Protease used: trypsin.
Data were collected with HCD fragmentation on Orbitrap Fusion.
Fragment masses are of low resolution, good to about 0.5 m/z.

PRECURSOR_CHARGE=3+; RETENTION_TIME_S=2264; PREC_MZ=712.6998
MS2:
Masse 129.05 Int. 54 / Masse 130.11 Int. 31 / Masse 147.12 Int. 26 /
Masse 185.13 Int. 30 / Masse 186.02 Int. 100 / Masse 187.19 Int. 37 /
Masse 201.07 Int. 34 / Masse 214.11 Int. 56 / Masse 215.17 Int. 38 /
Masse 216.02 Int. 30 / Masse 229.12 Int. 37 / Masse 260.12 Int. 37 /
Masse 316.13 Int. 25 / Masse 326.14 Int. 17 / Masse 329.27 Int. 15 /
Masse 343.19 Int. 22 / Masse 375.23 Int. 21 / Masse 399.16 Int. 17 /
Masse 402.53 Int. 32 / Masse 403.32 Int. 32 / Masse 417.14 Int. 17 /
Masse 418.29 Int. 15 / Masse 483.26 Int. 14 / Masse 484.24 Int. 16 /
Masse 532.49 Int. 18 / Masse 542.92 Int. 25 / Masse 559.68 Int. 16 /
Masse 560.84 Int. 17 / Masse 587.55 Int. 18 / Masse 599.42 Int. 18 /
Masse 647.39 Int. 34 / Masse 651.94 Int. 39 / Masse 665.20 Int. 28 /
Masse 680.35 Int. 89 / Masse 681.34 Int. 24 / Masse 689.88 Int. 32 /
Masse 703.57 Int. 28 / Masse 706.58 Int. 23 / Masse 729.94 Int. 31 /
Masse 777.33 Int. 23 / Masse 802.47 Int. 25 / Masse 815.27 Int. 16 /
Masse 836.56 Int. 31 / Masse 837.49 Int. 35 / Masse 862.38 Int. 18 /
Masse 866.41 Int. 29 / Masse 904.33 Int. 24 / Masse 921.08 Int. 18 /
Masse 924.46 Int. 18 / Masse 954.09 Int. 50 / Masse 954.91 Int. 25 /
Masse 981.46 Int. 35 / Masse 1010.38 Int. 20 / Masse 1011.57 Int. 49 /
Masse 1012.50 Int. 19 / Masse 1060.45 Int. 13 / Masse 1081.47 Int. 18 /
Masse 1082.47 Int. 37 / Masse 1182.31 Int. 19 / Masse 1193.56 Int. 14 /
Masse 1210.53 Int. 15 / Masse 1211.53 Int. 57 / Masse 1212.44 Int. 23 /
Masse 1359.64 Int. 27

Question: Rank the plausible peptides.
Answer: LDSFSQVGPGSETVTQKDLK
Match confidence: confident, 99%
Other possibilities: n/a

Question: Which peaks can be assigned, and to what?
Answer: 129.05: y(1)-H2O, 147.12: y(1), 201.07: a(2), 229.12: b(2), 260.12: y(2), 316.13: b(3), 375.23: y(3), 651.94: y(12)++, 680.35: y(13)++, 729.94: y(14)++, 777.33: b(7), 837.49: y(16)++, 1359.64: y(13)

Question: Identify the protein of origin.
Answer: Zinc finger protein 638 (Znf638, Q61464), residues 1805 to 1824; number of other genes with the same peptide: 1.

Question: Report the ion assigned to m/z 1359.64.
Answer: Ion y(13) is the peak at m/z 1359.64: the last 13 residues (GPGSETVTQKDLK), charge 1+.

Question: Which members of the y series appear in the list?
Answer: y1, y2, y3, y12, y13, y14 and y16.

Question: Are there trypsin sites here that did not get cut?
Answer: Missed after K17; count 1.